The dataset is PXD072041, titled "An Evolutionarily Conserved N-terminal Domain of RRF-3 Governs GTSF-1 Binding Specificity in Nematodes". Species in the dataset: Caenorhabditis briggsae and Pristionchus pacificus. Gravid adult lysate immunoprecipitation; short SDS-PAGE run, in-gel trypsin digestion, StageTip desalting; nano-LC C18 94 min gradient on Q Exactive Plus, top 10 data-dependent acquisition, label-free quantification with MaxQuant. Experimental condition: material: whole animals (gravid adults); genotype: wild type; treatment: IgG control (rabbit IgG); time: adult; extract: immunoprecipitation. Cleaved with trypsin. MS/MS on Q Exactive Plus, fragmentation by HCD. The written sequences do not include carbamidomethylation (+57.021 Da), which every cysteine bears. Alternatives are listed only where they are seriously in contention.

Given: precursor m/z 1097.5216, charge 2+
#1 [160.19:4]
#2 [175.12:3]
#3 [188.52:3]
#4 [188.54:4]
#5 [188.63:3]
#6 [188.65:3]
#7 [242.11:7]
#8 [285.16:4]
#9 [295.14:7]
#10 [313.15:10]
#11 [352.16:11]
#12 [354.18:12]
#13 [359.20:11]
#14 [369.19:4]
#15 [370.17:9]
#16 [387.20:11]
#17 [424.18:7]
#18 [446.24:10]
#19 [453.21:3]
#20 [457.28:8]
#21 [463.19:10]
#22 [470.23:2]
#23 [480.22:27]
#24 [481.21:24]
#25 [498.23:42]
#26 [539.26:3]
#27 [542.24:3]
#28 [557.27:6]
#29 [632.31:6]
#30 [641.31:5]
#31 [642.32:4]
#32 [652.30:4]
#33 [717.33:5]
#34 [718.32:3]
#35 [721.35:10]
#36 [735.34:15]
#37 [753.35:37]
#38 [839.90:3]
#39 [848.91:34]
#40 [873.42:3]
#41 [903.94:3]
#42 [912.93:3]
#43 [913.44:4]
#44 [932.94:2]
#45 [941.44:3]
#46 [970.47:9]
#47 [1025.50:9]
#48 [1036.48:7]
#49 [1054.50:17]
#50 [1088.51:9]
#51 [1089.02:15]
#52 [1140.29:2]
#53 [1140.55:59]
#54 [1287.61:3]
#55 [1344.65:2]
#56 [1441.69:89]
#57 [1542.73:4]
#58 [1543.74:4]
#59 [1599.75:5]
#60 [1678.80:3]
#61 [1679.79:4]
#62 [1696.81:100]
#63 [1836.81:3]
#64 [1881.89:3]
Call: SGPAGQPGTPGFP[Oxidation]GPP[Oxidation]GAWSPSR
Match confidence: 75%
Labelled peaks:
#1 [160.19:4] = n/a
#2 [175.12:3] = y1
#3 [188.52:3] = n/a
#4 [188.54:4] = n/a
#5 [188.63:3] = n/a
#6 [188.65:3] = n/a
#7 [242.11:7] = b3
#8 [285.16:4] = a4
#9 [295.14:7] = b4-H2O
#10 [313.15:10] = b4
#11 [352.16:11] = b5-H2O
#12 [354.18:12] = internal PAGQ
#13 [359.20:11] = y3
#14 [369.19:4] = n/a
#15 [370.17:9] = b5
#16 [387.20:11] = n/a
#17 [424.18:7] = n/a
#18 [446.24:10] = y4
#19 [453.21:3] = n/a
#20 [457.28:8] = n/a
#21 [463.19:10] = n/a
#22 [470.23:2] = a6
#23 [480.22:27] = b6-H2O
#24 [481.21:24] = b6-NH3
#25 [498.23:42] = b6
#26 [539.26:3] = n/a
#27 [542.24:3] = n/a
#28 [557.27:6] = internal PGTPGF
#29 [632.31:6] = y5
#30 [641.31:5] = n/a
#31 [642.32:4] = n/a
#32 [652.30:4] = b8
#33 [717.33:5] = n/a
#34 [718.32:3] = n/a
#35 [721.35:10] = y14(2+)
#36 [735.34:15] = b9-H2O
#37 [753.35:37] = b9
#38 [839.90:3] = y17-H2O(2+)
#39 [848.91:34] = y17(2+)
#40 [873.42:3] = y8
#41 [903.94:3] = y18-H2O(2+)
#42 [912.93:3] = y18(2+)
#43 [913.44:4] = y18(2+) 13C
#44 [932.94:2] = y19-NH3(2+)
#45 [941.44:3] = y19(2+)
#46 [970.47:9] = y9
#47 [1025.50:9] = y21(2+)
#48 [1036.48:7] = b12-H2O
#49 [1054.50:17] = b12
#50 [1088.51:9] = parent-H2O(2+)
#51 [1089.02:15] = parent-H2O(2+) 13C
#52 [1140.29:2] = n/a
#53 [1140.55:59] = y11
#54 [1287.61:3] = y12
#55 [1344.65:2] = n/a
#56 [1441.69:89] = y14
#57 [1542.73:4] = y15
#58 [1543.74:4] = y15 13C
#59 [1599.75:5] = y16
#60 [1678.80:3] = y17-H2O
#61 [1679.79:4] = y17-NH3
#62 [1696.81:100] = y17
#63 [1836.81:3] = n/a
#64 [1881.89:3] = y19